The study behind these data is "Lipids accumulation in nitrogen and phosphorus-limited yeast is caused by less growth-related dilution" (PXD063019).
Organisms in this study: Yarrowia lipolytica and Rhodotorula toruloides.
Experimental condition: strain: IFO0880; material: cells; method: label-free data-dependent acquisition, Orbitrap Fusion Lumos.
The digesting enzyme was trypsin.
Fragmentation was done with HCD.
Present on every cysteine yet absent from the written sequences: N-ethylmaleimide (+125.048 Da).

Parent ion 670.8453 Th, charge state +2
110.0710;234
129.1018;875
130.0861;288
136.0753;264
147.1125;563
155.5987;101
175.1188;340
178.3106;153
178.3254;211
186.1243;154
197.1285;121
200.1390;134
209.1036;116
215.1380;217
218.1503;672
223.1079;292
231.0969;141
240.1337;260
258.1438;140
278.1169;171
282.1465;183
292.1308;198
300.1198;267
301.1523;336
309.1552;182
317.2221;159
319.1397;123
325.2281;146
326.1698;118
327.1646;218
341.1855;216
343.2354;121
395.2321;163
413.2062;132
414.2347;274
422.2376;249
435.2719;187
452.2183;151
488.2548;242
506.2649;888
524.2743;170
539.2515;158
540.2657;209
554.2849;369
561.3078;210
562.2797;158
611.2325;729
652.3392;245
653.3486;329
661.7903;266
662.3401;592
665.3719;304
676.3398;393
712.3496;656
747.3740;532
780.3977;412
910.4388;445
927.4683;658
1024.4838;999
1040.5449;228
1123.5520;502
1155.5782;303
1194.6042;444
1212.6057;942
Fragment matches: 129.1018 (y1-H2O); 130.0861 (y1-NH3); 136.0753 (imm(Y)); 147.1125 (y1); 186.1243 (b2); 200.1390 (y2-H2O); 218.1503 (y2); 278.1169 (internal YN); 301.1523 (b3); 317.2221 (y3); 414.2347 (b4); 561.3078 (b5); 562.2797 (b10++); 662.3401 (precursor-NH3++); 665.3719 (y6); 676.3398 (b6); 747.3740 (b7); 780.3977 (y7); 910.4388 (b8); 927.4683 (y8); 1024.4838 (b9); 1040.5449 (y9); 1123.5520 (b10); 1155.5782 (y10); 1194.6042 (b11); 1212.6057 (y11)
Call: KGDLFDAYNVAK
Match probability: 0.99
Other candidates: n/a
Mods: none; Calculated mass: 1339.6772 Da; Matched intensity: 54%; Bond coverage: 11 of 11; Species: Rhodotorula toruloides